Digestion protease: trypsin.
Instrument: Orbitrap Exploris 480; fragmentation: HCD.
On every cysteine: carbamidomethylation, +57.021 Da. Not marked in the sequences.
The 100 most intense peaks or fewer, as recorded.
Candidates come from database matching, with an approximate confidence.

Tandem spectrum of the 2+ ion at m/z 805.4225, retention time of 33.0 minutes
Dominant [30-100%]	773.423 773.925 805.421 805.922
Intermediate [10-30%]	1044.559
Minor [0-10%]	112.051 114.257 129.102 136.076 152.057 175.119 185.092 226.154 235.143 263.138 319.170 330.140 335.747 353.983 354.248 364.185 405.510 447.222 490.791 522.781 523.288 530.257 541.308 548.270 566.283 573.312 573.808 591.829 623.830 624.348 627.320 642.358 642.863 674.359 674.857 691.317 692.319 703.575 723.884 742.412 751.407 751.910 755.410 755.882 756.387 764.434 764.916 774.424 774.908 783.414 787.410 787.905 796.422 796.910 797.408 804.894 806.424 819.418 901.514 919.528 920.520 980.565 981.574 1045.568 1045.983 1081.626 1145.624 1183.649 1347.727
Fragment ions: 175.12 = y(1) +R, 691.32 = y(6), 819.42 = y(7) +K, 1044.56 = y(9) +PK, 522.78 = y(9)++, 1145.62 = y(10) +T, 573.31 = y(10)++, 623.83 = y(11)++ +T, 1347.73 = y(12) +T, 674.36 = y(12)++, 755.88 = y(13)++ +Y, 263.14 = b(2) +VY, 364.19 = b(3) +T, 566.28 = b(5) +TT, 919.53 = b(8) +PKK, 627.32 = y(6)-CH4SO, 980.57 = y(9)-CH4SO, 541.31 = y(10)-CH4SO++, 642.36 = y(12)-CH4SO++, 723.88 = y(13)-CH4SO++, 447.22 = b(4)-H2O, 548.27 = b(5)-H2O, 773.42 = b(7)-H2O, 901.51 = b(8)-H2O, 235.14 = a(2), 796.42 = precursor-H2O++, 796.91 = precursor-NH3++, 805.42 = precursor++, 226.15 = PK internal, 354.25 = PKK internal, 136.08 = Y immonium, 573.81 = y(10)++ M+1, 642.86 = y(12)-CH4SO++ M+1, 674.86 = y(12)++ M+1, 692.32 = y(6) M+1, 756.39 = y(13)++ M+1, 774.42 = b(7)-H2O M+1, 797.41 = precursor-NH3++ M+1, 805.92 = precursor++ M+1, 806.42 = precursor++ M+2, 981.57 = y(9)-CH4SO M+1, 1045.57 = y(9) M+1
Rank 1: VYTTTPKKPNSAM[Oxidation]R [confident]
PTMs: oxidation on M13
Molecular formula: C69H116N20O22S
Explained intensity: 81%
Bond coverage: 8 of 13
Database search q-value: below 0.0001
Precursor neutral mass: 1608.830 Da